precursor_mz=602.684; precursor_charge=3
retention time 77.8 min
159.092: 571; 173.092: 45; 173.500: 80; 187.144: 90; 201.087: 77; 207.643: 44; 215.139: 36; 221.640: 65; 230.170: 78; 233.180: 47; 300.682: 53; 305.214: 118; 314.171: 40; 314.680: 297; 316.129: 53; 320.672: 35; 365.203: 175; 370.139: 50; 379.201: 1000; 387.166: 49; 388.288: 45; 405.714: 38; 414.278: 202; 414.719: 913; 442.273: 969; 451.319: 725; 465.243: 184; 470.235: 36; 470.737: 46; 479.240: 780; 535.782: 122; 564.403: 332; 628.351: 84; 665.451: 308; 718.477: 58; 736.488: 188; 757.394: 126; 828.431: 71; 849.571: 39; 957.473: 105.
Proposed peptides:
1. (tmtpro)-HWEAELATLK(tmtpro): 0.99
Modifications: a TMTpro tag on the N-terminus and a TMTpro tag on K10
Calculated monoisotopic mass: 1805.0333 Da
Share of listed intensity explained: 90%
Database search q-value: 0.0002
Protein match: Homer protein homolog 1 (Homer1, Q9Z214)
Measured neutral mass: 1805.030 Da
Order not fixed by the main ion series: none
Fragment assignments: W immonium at 159.092, internal-AT at 173.092, internal-TL-CO at 187.144, internal-EA at 201.087, internal-TL at 215.139, b1^2 at 221.640, cleaved tag at 305.214, internal-AEL at 314.171, b2^2 at 314.680, internal-WE at 316.129, b3^2 at 379.201, internal-WEA at 387.166, b4-H2O^2 at 405.714, a1 at 414.278, b4^2 at 414.719, b1 at 442.273, y1 at 451.319, b5-H2O^2 at 470.235, b5^2 at 479.240, b6^2 at 535.782, y2 at 564.403, b2 at 628.351, y3 at 665.451, y4-H2O at 718.477, y4 at 736.488, b3 at 757.394, b4 at 828.431, y5 at 849.571, b5 at 957.473

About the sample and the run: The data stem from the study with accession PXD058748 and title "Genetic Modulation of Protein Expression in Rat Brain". Organism: Rattus norvegicus. Conditions of this sample: material: whole brain. Proteins were subjected to digestion with trypsin. Instrument: Orbitrap Fusion (fragmentation by HCD).